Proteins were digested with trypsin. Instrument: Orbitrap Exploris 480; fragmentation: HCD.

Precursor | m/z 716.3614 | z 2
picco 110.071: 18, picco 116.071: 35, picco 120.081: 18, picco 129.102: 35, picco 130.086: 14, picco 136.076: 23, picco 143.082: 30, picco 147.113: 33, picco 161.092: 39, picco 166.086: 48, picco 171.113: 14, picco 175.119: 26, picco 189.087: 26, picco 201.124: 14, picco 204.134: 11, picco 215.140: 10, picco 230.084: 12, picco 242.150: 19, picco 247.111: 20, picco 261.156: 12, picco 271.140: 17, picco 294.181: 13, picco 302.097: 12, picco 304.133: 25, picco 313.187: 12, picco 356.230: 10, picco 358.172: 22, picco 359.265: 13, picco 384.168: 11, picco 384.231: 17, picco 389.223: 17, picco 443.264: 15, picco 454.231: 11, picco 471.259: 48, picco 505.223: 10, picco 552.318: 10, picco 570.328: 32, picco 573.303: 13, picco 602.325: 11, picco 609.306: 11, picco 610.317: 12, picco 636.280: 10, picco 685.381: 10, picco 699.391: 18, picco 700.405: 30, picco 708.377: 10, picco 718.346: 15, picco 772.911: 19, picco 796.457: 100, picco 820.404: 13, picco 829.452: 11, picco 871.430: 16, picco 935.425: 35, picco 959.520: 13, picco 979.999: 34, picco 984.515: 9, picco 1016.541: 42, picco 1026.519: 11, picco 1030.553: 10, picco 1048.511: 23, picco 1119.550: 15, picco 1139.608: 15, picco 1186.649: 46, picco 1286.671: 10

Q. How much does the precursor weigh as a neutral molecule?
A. By the relation M = (m/z − 1.00728) × 2, M is 1430.708 Da.

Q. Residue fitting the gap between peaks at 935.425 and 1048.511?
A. The separation is 113.086, consistent with leucine or isoleucine (L/I) at residue mass 113.084.

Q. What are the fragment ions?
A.
171.113,b2
175.119,y1
242.150,b3
271.140,int(GAAA)
313.187,b4
636.280,y5
796.457,b9
820.404,y7
871.430,y8-CH4SO
935.425,y8
984.515,y9-CH4SO
1048.511,y9
1119.550,y10

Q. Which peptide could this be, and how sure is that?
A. LGAAAIDAIM[+15.9949]EGQR
Est. probability: 90%
Competing matches: nothing close

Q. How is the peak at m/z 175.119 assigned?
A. m/z 175.119: y1, the last residue (R), charge 1+.

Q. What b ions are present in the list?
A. b2, b3, b4 and b9.